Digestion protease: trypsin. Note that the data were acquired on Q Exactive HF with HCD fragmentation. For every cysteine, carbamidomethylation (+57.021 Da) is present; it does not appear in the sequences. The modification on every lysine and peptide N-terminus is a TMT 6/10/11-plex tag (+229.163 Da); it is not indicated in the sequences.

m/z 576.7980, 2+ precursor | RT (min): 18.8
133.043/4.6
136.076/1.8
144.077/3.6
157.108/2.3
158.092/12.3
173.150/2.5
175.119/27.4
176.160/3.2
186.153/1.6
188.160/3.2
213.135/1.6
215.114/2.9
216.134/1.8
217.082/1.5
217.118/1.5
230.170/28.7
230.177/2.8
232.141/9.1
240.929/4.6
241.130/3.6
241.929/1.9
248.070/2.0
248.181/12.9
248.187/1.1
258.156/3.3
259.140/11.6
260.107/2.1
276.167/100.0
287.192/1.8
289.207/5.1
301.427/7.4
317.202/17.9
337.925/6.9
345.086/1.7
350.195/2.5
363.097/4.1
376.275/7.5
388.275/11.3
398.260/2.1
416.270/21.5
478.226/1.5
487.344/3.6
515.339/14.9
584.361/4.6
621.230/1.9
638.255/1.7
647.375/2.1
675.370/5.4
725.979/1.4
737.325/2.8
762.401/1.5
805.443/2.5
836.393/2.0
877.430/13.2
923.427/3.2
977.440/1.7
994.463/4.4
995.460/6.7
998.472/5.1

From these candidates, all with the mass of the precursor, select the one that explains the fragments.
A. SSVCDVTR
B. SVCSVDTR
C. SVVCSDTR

C fits best.

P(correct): 0.99
Annotated peaks: imm(C(cam)) at 133.04; y1-H2O at 157.11; y1-NH3 at 158.09; y1 at 175.12; DT internal at 217.08; intact tag at 230.17; CS internal at 248.07; y2-H2O at 258.16; y2-NH3 at 259.14; VC internal at 260.11; y2 at 276.17; a1 at 289.21; b1 at 317.20; CSD-H2O internal at 345.09; CSD internal at 363.10; a2 at 388.28; b2-H2O at 398.26; b2 at 416.27; y4 at 478.23; a3 at 487.34; b3 at 515.34; y5-NH3 at 621.23; y5 at 638.26; a4 at 647.38; b4 at 675.37; y6 at 737.33; b5 at 762.40; y7 at 836.39; b6 at 877.43